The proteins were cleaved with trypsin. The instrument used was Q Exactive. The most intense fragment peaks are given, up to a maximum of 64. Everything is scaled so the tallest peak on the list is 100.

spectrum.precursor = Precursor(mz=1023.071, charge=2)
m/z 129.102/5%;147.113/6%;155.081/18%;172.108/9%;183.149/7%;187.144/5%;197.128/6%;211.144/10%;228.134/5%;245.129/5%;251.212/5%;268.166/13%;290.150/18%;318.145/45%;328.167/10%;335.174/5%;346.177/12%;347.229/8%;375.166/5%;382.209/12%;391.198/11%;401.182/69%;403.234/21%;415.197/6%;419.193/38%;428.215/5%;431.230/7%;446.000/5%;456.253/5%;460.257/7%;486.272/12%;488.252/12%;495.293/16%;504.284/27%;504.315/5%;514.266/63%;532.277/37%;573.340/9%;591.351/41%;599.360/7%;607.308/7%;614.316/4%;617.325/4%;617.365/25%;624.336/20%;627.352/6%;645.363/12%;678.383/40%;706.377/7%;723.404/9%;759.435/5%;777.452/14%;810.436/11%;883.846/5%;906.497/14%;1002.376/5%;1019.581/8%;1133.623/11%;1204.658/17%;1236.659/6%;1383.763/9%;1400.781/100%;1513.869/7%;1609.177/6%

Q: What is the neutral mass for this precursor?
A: 2044.127 Da = 2 × (m/z − 1.00728).

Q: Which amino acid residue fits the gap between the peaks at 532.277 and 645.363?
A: A difference of 113.086 is observed; it matches leucine or isoleucine (L/I), residue mass 113.084.

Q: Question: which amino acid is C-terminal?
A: K (lysine).

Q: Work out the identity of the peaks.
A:
m/z 147.113: y1
m/z 347.229: y3
m/z 591.351: y5
m/z 678.383: y6
m/z 777.452: y7
m/z 906.497: y8
m/z 1019.581: y9
m/z 1133.623: y10
m/z 1204.658: y11
m/z 1400.781: y13
m/z 1513.869: y14
m/z 211.144: b2
m/z 268.166: b3
m/z 431.230: b4
m/z 532.277: b5
m/z 645.363: b6
m/z 129.102: y1-H2O
m/z 573.340: y5-H2O
m/z 759.435: y7-H2O
m/z 1383.763: y13-NH3
m/z 514.266: b5-H2O
m/z 627.352: b6-H2O
m/z 183.149: a2
m/z 403.234: a4
m/z 504.284: a5
m/z 617.365: a6
m/z 155.081: internal PG
m/z 197.128: internal PV
m/z 228.134: internal NI
m/z 245.129: internal PF
m/z 318.145: internal PGY
m/z 328.167: internal PFT-H2O
m/z 346.177: internal PFT
m/z 382.209: internal PVAN
m/z 419.193: internal PGYT
m/z 428.215: internal ANIE
m/z 495.293: internal PVANI
m/z 624.336: internal PVANIE

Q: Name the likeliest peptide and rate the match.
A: IPGYTIPVANIEVSPFTVK
Est. probability: 99%

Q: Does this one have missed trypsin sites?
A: No missed cleavages.